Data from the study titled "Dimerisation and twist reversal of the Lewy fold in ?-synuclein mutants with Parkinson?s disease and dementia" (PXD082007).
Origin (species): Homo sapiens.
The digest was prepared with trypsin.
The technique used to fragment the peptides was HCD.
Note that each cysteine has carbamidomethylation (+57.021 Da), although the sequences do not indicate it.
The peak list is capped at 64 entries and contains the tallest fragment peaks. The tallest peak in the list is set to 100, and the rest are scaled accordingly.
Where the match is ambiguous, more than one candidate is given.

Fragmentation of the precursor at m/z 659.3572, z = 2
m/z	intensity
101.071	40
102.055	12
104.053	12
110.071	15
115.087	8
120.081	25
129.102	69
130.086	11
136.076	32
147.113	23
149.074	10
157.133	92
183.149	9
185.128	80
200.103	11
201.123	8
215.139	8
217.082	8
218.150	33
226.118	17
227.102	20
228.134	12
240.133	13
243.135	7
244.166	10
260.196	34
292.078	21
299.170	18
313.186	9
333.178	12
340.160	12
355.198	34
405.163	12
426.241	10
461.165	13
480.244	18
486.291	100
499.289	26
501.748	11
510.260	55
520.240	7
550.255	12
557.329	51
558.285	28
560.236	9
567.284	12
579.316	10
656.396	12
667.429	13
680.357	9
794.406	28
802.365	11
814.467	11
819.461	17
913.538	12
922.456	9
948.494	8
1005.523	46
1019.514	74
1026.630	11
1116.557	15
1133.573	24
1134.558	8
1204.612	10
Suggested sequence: LAQGEYVAPEKI, 0.99
Chemical formula: C60H96N14O19 | Calculated monoisotopic mass: 1316.6976 Da | Mass error: +1.7 ppm | Explained intensity: 48% | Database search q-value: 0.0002 | Taxon: Homo sapiens | Precursor neutral mass: 1316.700 Da
Annotated peaks: 101.07 = Q immonium, 102.06 = E immonium, 136.08 = Y immonium, 157.13 = a2, 185.13 = b2, 200.10 = AQ internal, 227.10 = PE internal, 260.20 = y2, 313.19 = b3, 355.20 = PEK internal, 486.29 = y4, 557.33 = y5, 558.29 = y10-H2O++, 656.40 = y6, 819.46 = y7, 948.49 = y8, 1005.52 = y9, 1116.56 = y10-NH3, 1133.57 = y10, 1204.61 = y11